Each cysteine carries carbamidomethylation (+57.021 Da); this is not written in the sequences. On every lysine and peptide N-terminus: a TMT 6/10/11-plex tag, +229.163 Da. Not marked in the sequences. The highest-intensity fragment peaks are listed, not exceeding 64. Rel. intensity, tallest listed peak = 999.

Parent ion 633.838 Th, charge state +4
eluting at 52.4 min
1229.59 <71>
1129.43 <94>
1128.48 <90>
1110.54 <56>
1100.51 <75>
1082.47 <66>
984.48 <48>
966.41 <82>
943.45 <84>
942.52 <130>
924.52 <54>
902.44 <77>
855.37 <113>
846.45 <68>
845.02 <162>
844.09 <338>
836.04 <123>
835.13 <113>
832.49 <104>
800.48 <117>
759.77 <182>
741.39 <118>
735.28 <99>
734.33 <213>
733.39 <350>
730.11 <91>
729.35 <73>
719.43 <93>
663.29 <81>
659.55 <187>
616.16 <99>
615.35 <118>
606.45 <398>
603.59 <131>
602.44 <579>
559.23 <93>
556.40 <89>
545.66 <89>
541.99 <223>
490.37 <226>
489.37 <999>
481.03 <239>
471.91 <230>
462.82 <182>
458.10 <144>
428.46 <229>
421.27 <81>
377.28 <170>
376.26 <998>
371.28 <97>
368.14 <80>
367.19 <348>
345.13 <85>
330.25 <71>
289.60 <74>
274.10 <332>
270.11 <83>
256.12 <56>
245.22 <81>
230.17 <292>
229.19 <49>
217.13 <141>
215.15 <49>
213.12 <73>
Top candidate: HPNYNSWTLDNDIMLIK (near certain)
Modified residues: only the fixed ones
Formula: C109[13C]8H180N26[15N]2O32S
Share of listed intensity explained: 63%
Backbone bonds with an ion: 13 of 16
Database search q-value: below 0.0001
From protein: Anionic trypsin-2 (Prss2, P07146)
Residues the ladder does not order: P2-N3, L9-D10, N11-D12
Peak labels: 245.22 (y2++) | 289.60 (b3++) | 367.19 (b1+) | 368.14 (b1+ isotope) | 371.28 (b4++) | 376.26 (y1+) | 377.28 (y1+ isotope) | 428.46 (b5++) | 471.91 (b6++) | 489.37 (y2+) | 490.37 (y2+ isotope) | 602.44 (y3+) | 603.59 (y3+ isotope) | 606.45 (b8-H2O++) | 615.35 (b8++) | 663.29 (b9-NH3++ or b9-H2O++) | 729.35 (b10++) | 733.39 (y4+) | 734.33 (y4+ isotope) | 741.39 (b4+) | 844.09 (b12++) | 846.45 (y5+) | 855.37 (b5+) | 924.52 (b6-H2O+) | 942.52 (b6+) | 943.45 (b6+ isotope) | 966.41 (b14++) | 1100.51 (a7+) | 1110.54 (b7-H2O+) | 1128.48 (b7+) | 1229.59 (b8+)

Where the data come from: The sample originates from Mus musculus. Protease used: trypsin. The peptides were measured on Orbitrap Eclipse. The fragment scans are low resolution (about ±0.5 m/z).